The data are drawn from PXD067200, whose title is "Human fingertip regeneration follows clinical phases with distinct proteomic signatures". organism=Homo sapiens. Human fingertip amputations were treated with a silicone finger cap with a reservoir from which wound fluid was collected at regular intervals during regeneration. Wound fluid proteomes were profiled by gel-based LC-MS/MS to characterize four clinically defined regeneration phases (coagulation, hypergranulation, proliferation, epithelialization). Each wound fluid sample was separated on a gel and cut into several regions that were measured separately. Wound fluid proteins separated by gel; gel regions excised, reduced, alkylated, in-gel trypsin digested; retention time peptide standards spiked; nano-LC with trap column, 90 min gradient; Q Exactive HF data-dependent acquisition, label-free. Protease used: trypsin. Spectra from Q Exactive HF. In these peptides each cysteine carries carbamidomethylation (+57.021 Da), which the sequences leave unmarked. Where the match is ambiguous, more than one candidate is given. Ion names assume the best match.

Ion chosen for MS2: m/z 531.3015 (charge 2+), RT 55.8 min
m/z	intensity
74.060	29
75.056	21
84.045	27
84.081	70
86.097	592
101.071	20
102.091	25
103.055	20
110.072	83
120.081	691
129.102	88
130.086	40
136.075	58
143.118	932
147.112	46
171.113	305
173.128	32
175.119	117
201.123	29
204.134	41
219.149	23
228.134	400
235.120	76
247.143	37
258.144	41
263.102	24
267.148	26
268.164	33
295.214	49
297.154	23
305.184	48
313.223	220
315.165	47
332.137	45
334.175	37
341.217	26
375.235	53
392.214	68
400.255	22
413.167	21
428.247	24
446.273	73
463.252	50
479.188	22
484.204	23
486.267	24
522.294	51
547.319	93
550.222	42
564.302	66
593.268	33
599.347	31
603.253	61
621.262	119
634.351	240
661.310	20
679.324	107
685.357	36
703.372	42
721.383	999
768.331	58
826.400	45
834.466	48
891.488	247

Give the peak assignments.
y1 +R (175.119), y3 +SL (375.235), y4 +A (446.273), y5 +T (547.319), y6 +S (634.351), y7 +S (721.383), y8 +I (834.466), y9 +G (891.488), b2 +GL (171.113), b3 +G (228.134), b4 +I (341.217), b5 +S (428.247), y7-H2O (703.372), a2 (143.118), a4 (313.223), a5 (400.255), p-H2O^2+ (522.294), internal IS-CO (173.128), internal IS (201.123), internal GIS (258.144), imm T (74.060), imm L/I (86.097)

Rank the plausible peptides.
#1 GLGISSTASLR: secure

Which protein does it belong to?
Pregnancy zone protein (PZP, P20742), residues 783 to 793; number of other genes with the same peptide: 1.

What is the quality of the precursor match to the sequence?
Calc. m/z 531.3011, error +0.7 ppm.